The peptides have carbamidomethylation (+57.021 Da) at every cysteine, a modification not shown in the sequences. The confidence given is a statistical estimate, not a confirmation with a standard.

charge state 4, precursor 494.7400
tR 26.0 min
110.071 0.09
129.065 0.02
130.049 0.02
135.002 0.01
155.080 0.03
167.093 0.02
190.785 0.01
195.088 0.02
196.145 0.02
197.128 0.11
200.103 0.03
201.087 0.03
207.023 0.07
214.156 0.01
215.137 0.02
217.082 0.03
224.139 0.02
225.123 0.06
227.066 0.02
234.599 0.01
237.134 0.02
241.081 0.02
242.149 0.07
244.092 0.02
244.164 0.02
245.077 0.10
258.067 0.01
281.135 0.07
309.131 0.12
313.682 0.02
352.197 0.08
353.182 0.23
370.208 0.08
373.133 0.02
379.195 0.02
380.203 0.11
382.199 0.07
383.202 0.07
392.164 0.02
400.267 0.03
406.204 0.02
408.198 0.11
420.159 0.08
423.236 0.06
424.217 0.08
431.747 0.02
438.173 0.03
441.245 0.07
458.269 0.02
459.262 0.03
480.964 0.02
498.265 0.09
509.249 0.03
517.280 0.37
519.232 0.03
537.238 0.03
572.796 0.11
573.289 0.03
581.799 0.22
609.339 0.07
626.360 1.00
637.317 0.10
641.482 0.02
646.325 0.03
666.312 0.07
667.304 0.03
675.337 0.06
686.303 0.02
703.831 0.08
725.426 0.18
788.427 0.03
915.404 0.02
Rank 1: QLQAQ(deam)DEEGGGHVPERPK
Chance of being right: 0.70
Other contenders: QLQAQDEEGGGHVPERPK selected as M+1 0.25
Deamidation and a 13C precursor both add about 1 Da.
Taxon: Homo sapiens
Neutral mass: 1974.931 Da
Labelled peaks for the first candidate: 110.071 imm H, 167.093 internal GH-CO, 195.088 internal GH, 197.128 internal VP, 200.103 internal QA, 201.087 internal AQ(deam), 214.156 a2, 217.082 internal Q(deam)D-CO, 224.139 b2-H2O, 225.123 b2-NH3, 237.134 internal HV, 242.149 b2, 244.092 internal EGG, 244.164 y2, 245.077 internal Q(deam)D, 309.131 internal GGGH, 313.682 y5²⁺, 352.197 b3-H2O, 353.182 b3-NH3, 370.208 b3, 373.133 internal EEGG, 383.202 internal PER, 400.267 y3, 423.236 b4-H2O, 424.217 b4-NH3, 431.747 y7²⁺, 441.245 b4, 517.280 y10²⁺, 572.796 y11-H2O²⁺, 573.289 y11-NH3²⁺, 581.799 y11²⁺, 609.339 y5-NH3, 626.360 y5, 637.317 y12-H2O²⁺, 646.325 y12²⁺, 667.304 b6-H2O, 703.831 y13²⁺, 725.426 y6

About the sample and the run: Organism: Homo sapiens. Protease: trypsin. Fragmented using HCD.